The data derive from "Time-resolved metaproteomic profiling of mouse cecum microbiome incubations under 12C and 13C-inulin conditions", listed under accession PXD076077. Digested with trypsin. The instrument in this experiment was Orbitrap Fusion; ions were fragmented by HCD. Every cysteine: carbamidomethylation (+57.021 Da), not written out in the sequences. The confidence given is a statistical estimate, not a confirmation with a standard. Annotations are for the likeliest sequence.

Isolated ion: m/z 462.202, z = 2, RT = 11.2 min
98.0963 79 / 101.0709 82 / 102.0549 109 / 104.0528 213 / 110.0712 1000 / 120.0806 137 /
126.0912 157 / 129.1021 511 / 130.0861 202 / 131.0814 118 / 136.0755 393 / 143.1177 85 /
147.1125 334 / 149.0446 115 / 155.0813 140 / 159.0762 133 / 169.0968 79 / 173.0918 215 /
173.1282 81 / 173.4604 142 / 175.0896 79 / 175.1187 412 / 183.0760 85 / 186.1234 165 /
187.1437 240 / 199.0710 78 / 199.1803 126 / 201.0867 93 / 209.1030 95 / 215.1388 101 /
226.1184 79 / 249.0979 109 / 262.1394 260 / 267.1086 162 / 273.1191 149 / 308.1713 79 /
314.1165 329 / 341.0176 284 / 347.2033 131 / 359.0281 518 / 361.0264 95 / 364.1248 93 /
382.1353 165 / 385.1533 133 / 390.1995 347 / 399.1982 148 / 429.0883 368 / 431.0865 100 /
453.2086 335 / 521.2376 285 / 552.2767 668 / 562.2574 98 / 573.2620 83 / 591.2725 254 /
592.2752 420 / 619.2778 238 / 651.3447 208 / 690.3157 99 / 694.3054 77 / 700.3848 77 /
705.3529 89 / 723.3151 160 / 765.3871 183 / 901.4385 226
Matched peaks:
a1	102.0549
imm(M)	104.0528
y1-H2O	129.1021
y1-NH3	130.0861
y1	147.1125
a2	173.0918
b2-H2O	183.0760
b2	201.0867
y2	262.1394
b3-H2O	314.1165
b4-H2O	385.1533
y4	390.1995
y5	521.2376
y6	592.2752
y7	723.3151
Ranked matches:
- EAMAMGADK (99%)
Modifications: none
Monoisotopic mass: 922.3888 Da
Explained intensity: 29%
Backbone bonds with an ion: 6 of 8
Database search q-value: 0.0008
Measured neutral mass: 922.389 Da